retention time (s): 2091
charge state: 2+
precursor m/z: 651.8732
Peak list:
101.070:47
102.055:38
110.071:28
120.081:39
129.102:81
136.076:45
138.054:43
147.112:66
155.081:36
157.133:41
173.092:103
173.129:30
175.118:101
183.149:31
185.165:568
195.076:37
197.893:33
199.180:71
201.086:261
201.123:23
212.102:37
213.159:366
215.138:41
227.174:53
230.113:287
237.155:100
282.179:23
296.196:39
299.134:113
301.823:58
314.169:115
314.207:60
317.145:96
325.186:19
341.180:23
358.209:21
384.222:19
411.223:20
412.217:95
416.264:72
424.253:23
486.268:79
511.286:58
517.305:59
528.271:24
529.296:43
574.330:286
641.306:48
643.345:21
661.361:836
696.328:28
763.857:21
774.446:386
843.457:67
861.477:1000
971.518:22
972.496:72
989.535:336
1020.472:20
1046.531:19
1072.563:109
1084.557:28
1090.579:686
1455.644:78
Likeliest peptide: VITQSISGTGALR - 0.99
PTMs: none
Calculated monoisotopic mass: 1301.7303 Da
Explained intensity: 76%
Bond coverage: 9 of 12
Source protein: Aspartate aminotransferase (SMACR_08142, A0A8S8ZH96)
Protein positions: 128-140
Taxon: Sordaria macrospora
Specificity: one end was not made by the enzyme
Ions assigned:
y_1 +R	175.118
y_4 +GAL	416.264
y_5 +T	517.305
y_6 +G	574.330
y_7 +S	661.361
y_8 +I	774.446
y_9 +S	861.477
y_10 +Q	989.535
y_11 +T	1090.579
b_2 +VI	213.159
b_3 +T	314.207
b_5 +QS	529.296
y_7-H2O	643.345
y_9-H2O	843.457
y_10-H2O	971.518
y_10-H2O(2+)	486.268
y_11-H2O	1072.563
b_3-H2O	296.196
b_4-H2O	424.253
b_5-H2O	511.286
a_2	185.165
internal-SI-CO	173.129
internal-SI	201.123
internal-TQ-H2O	212.102
internal-IT	215.138
internal-TQ	230.113
internal-TQS-H2O	299.134
internal-TQS	317.145
Imm-Q	101.070

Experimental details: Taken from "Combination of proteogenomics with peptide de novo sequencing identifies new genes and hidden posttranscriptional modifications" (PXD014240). Species: Sordaria macrospora. Experimental condition: strain: R19027 (wild type); genotype: wild type; genome: PRJNA391581; material: mycelium; time: 7 days; medium: BMM liquid medium; method: trypsin digestion, pH 8. Digested with trypsin.